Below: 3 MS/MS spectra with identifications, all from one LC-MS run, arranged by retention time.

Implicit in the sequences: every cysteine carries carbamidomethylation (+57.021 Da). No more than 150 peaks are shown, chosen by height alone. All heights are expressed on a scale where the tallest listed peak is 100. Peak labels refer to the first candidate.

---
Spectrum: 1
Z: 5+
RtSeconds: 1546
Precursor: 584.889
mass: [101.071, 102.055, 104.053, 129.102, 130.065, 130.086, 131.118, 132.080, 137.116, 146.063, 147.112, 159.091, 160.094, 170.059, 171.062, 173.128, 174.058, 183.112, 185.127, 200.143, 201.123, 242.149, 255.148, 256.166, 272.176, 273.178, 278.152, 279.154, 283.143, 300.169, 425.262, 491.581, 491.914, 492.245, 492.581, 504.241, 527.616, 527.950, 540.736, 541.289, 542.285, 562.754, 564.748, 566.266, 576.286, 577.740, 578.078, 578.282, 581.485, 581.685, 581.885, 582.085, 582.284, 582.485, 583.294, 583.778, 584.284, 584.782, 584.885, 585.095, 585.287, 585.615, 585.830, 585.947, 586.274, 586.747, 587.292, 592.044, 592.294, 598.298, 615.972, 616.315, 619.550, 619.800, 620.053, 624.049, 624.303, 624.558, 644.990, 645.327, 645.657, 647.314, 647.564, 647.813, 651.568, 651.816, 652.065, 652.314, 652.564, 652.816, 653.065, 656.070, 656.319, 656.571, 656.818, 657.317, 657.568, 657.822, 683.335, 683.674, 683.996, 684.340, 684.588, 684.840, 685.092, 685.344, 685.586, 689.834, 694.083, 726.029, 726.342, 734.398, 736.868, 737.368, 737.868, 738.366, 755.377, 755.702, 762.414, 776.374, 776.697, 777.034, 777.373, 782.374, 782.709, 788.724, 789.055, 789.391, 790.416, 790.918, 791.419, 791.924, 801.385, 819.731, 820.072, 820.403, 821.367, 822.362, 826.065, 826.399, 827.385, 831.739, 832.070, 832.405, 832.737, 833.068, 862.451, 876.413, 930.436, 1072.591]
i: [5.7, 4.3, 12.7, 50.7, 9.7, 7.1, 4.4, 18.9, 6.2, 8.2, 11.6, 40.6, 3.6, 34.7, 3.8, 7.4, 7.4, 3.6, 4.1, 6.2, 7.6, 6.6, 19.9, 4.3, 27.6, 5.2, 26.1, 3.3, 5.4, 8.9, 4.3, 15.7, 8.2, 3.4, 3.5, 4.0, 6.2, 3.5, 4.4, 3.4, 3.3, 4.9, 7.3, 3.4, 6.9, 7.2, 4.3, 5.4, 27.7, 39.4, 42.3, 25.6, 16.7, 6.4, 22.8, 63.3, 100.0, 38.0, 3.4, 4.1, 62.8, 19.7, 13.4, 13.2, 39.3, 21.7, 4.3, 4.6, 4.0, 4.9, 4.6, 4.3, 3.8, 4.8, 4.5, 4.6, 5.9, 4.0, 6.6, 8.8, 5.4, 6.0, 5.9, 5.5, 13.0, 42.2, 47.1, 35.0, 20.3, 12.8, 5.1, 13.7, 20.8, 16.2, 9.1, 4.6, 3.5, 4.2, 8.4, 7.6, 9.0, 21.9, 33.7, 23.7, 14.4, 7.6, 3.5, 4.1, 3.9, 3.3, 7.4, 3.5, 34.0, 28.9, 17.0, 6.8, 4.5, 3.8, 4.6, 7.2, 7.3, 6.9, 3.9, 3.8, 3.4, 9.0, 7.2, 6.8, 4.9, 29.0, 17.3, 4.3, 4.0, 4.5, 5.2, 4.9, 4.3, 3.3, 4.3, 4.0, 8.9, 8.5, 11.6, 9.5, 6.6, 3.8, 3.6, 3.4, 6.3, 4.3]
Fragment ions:
mz,ion
147.112,y1
278.152,y2
736.868,y13^2
491.581,y13^3
644.990,y18^3
683.335,y19^3
726.029,y20^3
788.724,y22^3
831.739,y23^3
300.169,b2
129.102,y1-H2O
130.086,y1-NH3
587.292,y10-NH3^2
272.176,a2
581.485,prec-NH3^5
584.885,prec^5
101.071,imm. Q
102.055,imm. E
104.053,imm. M
159.091,imm. W
160.094,imm. W+i
273.178,a2+i
279.154,y2+i
491.914,y13^3+i
492.245,y13^3+2i
492.581,y13^3+3i
581.685,prec-NH3^5+i
581.885,prec-NH3^5+2i
582.085,prec-NH3^5+3i
645.327,y18^3+i
645.657,y18^3+2i
683.674,y19^3+i
737.368,y13^2+i
737.868,y13^2+2i
738.366,y13^2+3i
789.055,y22^3+i
789.391,y22^3+2i
832.070,y23^3+i
832.405,y23^3+2i
832.737,y23^3+3i
First choice: WLQETSKDSSGTKPANKRPMSSPEMK (prob. 90%)

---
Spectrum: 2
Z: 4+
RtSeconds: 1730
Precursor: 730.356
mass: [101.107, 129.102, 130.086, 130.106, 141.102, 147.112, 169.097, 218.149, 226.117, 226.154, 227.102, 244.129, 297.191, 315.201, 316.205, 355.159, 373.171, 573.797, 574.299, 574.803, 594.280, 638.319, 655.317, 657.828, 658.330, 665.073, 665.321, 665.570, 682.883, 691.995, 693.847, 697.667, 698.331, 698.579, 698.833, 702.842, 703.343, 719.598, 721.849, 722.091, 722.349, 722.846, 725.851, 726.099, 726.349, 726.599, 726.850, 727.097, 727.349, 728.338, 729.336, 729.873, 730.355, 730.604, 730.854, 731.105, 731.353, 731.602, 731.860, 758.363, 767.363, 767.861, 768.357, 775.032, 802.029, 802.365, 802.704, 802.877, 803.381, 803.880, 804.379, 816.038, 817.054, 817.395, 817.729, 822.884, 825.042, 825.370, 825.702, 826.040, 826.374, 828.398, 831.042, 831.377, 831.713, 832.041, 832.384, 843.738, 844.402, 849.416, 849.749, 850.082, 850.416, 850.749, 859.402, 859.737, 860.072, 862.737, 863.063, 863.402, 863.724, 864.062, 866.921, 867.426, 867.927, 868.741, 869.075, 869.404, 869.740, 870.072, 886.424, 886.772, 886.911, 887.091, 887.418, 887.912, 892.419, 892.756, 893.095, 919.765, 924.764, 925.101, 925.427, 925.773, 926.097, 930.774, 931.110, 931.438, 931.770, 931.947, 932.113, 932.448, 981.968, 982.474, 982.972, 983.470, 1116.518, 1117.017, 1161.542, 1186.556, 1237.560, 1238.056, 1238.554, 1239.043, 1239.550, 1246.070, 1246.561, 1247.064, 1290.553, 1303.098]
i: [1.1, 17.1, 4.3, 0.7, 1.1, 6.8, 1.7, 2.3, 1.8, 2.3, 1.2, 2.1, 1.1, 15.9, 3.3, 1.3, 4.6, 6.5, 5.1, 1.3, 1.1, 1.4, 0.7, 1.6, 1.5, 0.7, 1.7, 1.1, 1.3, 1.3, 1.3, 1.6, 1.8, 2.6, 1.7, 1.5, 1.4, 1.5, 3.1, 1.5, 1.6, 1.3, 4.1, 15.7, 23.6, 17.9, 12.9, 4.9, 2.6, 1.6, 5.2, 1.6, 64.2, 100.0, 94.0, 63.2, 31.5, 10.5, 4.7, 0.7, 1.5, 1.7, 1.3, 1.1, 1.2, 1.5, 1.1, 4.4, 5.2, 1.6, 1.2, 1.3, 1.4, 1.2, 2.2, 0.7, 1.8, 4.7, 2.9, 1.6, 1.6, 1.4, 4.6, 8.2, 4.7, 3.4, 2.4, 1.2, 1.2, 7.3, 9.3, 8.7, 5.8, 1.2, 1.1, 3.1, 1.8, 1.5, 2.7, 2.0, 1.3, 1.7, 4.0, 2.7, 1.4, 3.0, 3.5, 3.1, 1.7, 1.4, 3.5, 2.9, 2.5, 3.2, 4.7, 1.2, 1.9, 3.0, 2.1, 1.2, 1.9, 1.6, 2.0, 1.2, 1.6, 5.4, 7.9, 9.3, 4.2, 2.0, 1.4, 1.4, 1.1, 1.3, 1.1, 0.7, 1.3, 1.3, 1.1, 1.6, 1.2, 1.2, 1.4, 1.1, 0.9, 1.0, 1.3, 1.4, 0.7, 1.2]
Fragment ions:
mz,ion
147.112,y1
218.149,y2
315.201,y3
573.797,y10^2
638.319,y11^2
702.842,y12^2
767.363,y13^2
802.877,y14^2
866.921,y15^2
981.968,y17^2
697.667,y18^3
817.054,y21^3
849.416,y22^3
892.419,y23^3
930.774,y24^3
698.331,y24^4
244.129,b2
373.171,b3
828.398,b7
1186.556,b10
657.828,b11^2
886.911,b15^2
802.029,b20^3
1246.070,b21^2
831.042,b21^3
868.741,b22^3
924.764,b24^3
129.102,y1-H2O
130.086,y1-NH3
297.191,y3-H2O
758.363,y13-H2O^2
226.117,b2-H2O
227.102,b2-NH3
355.159,b3-H2O
1237.560,b21-NH3^2
101.107,a1
725.851,prec-H2O^4
726.099,prec-NH3^4
730.355,prec^4
141.102,int(PA-CO)
169.097,int(PA)
226.154,int(PK)
130.106,y1-H2O+i
316.205,y3+i
574.299,y10^2+i
574.803,y10^2+2i
658.330,b11^2+i
698.579,y24^4+i
698.833,y24^4+2i
703.343,y12^2+i
726.349,prec-NH3^4+i
726.599,prec-NH3^4+2i
726.850,prec-NH3^4+3i
730.604,prec^4+i
730.854,prec^4+2i
731.105,prec^4+3i
767.861,y13^2+i
768.357,y13^2+2i
802.365,b20^3+i
802.704,b20^3+2i
803.381,y14^2+i
803.880,y14^2+2i
804.379,y14^2+3i
817.395,y21^3+i
817.729,y21^3+2i
831.377,b21^3+i
831.713,b21^3+2i
832.041,b21^3+3i
849.749,y22^3+i
850.082,y22^3+2i
850.416,y22^3+3i
867.426,y15^2+i
867.927,y15^2+2i
869.075,b22^3+i
869.404,b22^3+2i
869.740,b22^3+3i
887.418,b15^2+i
887.912,b15^2+2i
892.756,y23^3+i
893.095,y23^3+2i
925.101,b24^3+i
925.427,b24^3+2i
931.110,y24^3+i
931.438,y24^3+2i
931.770,y24^3+3i
982.474,y17^2+i
982.972,y17^2+2i
983.470,y17^2+3i
1238.056,b21-NH3^2+i
1238.554,b21-NH3^2+2i
1246.561,b21^2+i
1247.064,b21^2+2i
First choice: KDEPKTEQTEKAEEETRMENSLPAK (prob. 99%)

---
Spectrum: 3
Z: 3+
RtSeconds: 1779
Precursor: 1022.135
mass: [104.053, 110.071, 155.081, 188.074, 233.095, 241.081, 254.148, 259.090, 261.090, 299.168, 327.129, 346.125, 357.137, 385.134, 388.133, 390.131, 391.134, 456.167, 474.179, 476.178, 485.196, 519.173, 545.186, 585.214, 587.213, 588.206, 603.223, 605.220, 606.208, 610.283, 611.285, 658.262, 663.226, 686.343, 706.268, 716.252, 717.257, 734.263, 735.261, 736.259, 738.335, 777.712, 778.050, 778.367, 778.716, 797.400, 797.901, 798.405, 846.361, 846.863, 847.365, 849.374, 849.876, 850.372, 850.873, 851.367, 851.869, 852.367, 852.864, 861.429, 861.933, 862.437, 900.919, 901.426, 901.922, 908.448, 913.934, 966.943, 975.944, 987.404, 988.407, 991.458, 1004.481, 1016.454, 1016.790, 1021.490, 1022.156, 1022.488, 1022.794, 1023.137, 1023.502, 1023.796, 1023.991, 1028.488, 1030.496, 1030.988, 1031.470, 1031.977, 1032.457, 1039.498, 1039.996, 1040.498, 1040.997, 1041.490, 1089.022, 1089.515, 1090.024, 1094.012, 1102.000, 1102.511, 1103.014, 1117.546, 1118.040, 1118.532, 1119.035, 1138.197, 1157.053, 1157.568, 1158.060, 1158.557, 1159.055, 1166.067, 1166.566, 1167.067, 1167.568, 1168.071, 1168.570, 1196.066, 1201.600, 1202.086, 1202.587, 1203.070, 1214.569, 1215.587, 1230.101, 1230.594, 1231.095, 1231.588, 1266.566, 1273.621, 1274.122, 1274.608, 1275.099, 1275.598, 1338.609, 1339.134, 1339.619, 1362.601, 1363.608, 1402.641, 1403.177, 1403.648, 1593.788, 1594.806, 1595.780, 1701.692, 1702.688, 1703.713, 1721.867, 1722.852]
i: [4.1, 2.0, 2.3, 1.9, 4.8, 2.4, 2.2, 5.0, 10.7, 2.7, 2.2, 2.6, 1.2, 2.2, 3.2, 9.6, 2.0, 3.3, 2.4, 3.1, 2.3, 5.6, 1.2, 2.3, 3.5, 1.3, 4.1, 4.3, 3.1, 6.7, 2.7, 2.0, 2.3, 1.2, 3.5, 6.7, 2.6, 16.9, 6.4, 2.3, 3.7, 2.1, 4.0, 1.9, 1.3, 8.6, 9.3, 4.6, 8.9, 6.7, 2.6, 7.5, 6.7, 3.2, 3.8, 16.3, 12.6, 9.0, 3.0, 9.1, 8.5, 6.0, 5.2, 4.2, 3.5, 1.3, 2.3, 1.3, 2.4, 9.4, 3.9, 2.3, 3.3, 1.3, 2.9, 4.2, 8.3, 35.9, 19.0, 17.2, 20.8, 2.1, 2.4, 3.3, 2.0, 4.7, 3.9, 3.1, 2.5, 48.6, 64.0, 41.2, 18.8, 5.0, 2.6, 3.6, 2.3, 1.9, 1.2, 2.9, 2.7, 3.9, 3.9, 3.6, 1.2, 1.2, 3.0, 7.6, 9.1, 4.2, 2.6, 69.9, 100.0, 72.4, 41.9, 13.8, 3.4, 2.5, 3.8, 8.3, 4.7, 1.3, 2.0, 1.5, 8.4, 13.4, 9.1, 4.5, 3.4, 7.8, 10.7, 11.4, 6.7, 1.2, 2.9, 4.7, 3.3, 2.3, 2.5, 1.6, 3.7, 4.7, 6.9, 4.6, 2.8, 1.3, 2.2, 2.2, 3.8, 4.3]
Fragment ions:
mz,ion
686.343,y6
1157.568,y10
1214.569,y11
1593.788,y15
797.400,y15^2
1721.867,y17
861.429,y17^2
1039.498,y21^2
1089.022,y22^2
1117.546,y23^2
1166.067,y24^2
1201.600,y25^2
1230.101,y26^2
1273.621,y27^2
1402.641,y29^2
261.090,b2
390.131,b3
519.173,b4
606.208,b5
663.226,b6
734.263,b7
987.404,b10
1030.496,y21-H2O^2
1030.988,y21-NH3^2
1157.053,y24-H2O^2
716.252,b7-H2O
233.095,a2
706.268,a7
155.081,int(PG)
241.081,int(EE-H2O)
254.148,int(PGV)
259.090,int(EE)
346.125,int(EES)
357.137,int(PSGN(deam))
388.133,int(EEE)
485.196,int(PSGN(deam)GA)
104.053,imm. M
391.134,b3+i
717.257,b7-H2O+i
735.261,b7+i
736.259,b7+2i
797.901,y15^2+i
798.405,y15^2+2i
861.933,y17^2+i
862.437,y17^2+2i
988.407,b10+i
1039.996,y21^2+i
1040.498,y21^2+2i
1040.997,y21^2+3i
1089.515,y22^2+i
1090.024,y22^2+2i
1118.040,y23^2+i
1166.566,y24^2+i
1167.067,y24^2+2i
1167.568,y24^2+3i
1230.594,y26^2+i
1231.095,y26^2+2i
1231.588,y26^2+3i
1274.122,y27^2+i
First choice: MEEESGAPGVPSGN(deam)GAPGPKGEGERPAQNEK (prob. 99%)

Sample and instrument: Source species: Homo sapiens. Sample conditions: extract: whole proteome; method: triplex SILAC (light/medium/heavy), basic reversed-phase fractionation, Q Exactive; silac mix: light lenalidomide 1 uM, medium lenalidomide 10 uM, heavy DMSO; fraction: 06. Enzymatic digestion was performed using trypsin. Dissociation method: HCD.